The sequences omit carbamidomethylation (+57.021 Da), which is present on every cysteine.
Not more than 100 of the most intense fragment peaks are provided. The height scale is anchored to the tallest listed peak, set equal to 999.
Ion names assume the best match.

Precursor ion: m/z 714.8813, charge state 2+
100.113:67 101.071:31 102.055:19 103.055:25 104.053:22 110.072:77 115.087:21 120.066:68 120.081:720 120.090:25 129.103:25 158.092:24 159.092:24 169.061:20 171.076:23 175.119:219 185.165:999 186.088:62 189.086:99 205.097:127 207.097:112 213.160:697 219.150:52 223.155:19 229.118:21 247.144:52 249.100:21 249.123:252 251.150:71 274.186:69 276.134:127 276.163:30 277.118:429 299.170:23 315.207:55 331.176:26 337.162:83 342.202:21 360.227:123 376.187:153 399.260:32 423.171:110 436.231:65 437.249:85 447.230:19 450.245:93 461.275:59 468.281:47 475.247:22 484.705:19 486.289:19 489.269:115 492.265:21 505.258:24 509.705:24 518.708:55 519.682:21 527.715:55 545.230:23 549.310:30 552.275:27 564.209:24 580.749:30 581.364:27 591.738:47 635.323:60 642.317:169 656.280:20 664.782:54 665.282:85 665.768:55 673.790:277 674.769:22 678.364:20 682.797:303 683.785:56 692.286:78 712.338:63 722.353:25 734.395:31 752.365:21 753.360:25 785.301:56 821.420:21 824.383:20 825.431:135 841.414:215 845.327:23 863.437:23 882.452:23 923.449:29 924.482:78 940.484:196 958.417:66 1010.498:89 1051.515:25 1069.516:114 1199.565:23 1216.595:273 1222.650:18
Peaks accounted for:
185.165 a2
120.081 immonium F
213.160 b2
277.118 internal-FE
1216.595 y11
249.123 internal-FE-CO
841.414 y8
940.484 y9
642.317 y6
376.187 internal-VFE
360.227 b3
489.269 b4
1069.516 y10
207.097 y2
189.086 y2-H2O
450.245 internal-AQHL
337.162 internal-AQH
924.482 b8
110.072 immonium H
251.150 internal-HL
120.066 y1
436.231 internal-VAQH
186.088 internal-GQ
461.275 a4
219.150 internal-VF-CO
247.144 internal-VF
101.071 immonium Q
923.449 y9-NH3
1051.515 y10-H2O
753.360 y7-NH3
505.258 y5
158.092 internal-GQ-CO
1199.565 y11-NH3
299.170 internal-VAQ
229.118 internal-EV
752.365 y7-H2O
824.383 y8-NH3
102.055 y1-H2O
223.155 internal-HL-CO
1222.650 b11
Candidate: LVFEVAQHLGQST, probability 99%
Formula: C64H101N17O20
Calculated mass: 1427.7409 Da
Bonds covered: 8 of 12
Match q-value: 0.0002
Protein: ATP synthase subunit beta (atpD, Q9A2V9)
Residues: 101-113
Observed mass: 1427.748 Da
Peptide ends: one end was not made by the enzyme

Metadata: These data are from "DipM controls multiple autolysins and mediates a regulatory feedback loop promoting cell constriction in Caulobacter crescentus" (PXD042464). The specimen is from Caulobacter vibrioides. Conditions of this sample: strain: NA1000 derivative; material: cells; extract: anti-FLAG co-immunoprecipitation after formaldehyde crosslinking. The digest was prepared with trypsin. The measurements used Q Exactive Plus as the mass spectrometer and HCD for fragmentation.